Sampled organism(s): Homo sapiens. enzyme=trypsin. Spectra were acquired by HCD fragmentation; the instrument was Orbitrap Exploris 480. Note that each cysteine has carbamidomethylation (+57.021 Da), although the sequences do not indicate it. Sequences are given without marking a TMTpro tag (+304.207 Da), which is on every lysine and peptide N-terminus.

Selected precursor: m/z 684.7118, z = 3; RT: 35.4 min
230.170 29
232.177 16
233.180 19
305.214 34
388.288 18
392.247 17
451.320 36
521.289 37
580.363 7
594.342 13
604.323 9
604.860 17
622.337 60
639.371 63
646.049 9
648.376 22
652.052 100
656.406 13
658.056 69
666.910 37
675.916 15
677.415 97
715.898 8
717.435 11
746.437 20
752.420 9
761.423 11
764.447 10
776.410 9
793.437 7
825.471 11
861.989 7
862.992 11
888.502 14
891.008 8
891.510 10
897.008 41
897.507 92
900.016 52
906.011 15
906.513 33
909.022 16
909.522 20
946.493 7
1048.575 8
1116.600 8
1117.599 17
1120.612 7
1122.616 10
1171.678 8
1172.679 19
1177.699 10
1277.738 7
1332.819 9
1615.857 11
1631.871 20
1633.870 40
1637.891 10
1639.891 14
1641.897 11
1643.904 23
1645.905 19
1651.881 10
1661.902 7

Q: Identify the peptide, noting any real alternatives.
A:
* SETPGKS(+79.97)PEK 99%

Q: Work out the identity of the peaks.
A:
- precursor-H3PO4^3, 652.052
- y3, 677.415
- b7-H3PO4^2, 639.371
- b3, 622.337
- y7-H3PO4^2, 666.910
- b2, 521.289
- y1, 451.320
- whole tag, 305.214
- y4-H3PO4, 746.437
- b6^2, 604.860
- b1, 392.247
- a3, 594.342
- y8-H3PO4^2, 717.435
- b5, 776.410
- y7-H3PO4, 1332.819
- b9-H3PO4^2, 752.420
- b3-H2O, 604.323
- y7^2, 715.898
- b7-H3PO4, 1277.738
- y2, 580.363

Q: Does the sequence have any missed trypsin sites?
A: Count: 1. Location: after K6.